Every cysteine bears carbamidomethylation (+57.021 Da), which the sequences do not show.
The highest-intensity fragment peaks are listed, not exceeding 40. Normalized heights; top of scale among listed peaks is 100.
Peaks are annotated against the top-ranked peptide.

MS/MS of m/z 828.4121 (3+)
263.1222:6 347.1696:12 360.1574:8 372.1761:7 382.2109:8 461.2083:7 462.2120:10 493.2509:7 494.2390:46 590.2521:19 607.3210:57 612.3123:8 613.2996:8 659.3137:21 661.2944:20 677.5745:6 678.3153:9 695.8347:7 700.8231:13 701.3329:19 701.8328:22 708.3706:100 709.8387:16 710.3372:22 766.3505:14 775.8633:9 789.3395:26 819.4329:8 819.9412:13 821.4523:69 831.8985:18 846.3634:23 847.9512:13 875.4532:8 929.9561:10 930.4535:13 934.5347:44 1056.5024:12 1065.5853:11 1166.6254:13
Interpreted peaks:
| m/z | ion |
|---|---|
| 347.17 | y3 |
| 494.24 | y4 |
| 607.32 | y5 |
| 708.37 | y6 |
| 821.45 | y7 |
| 934.53 | y8 |
| 1065.59 | y9 |
| 1166.63 | y10 |
| 819.43 | y14(2+) |
| 847.95 | y15(2+) |
| 461.21 | b4 |
| 590.25 | b5 |
| 661.29 | b6 |
| 789.34 | b7 |
| 846.36 | b8 |
| 1056.50 | b10 |
| 372.18 | internal LEE |
| 382.21 | internal GPIN |
| 493.25 | internal FTML |
| 819.94 | y14(2+) isotope |
Potential peptides:
1) AM(+15.99)LEEAQGPINFTMLLTLFGDR: high
Modified residues: oxidation on M2
Molecular formula: C110H175N27O34S2
Monoisotopic mass: 2482.2236 Da
Precursor error: -3.7 ppm
Matched intensity: 67%
Bonds covered: 14 of 21
Measured neutral mass: 2482.214 Da
Order not fixed by the main ion series: A1-E4, P9-I10, N11-F12, G20-R22

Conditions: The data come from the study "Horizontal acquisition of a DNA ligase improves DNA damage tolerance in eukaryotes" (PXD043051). Species sampled: Adineta vaga. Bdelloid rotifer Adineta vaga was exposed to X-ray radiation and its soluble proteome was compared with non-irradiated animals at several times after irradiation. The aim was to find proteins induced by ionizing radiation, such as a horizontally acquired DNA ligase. Experimental condition: material: whole animal soluble protein extract. The protease used was trypsin. Data acquired on timsTOF Pro.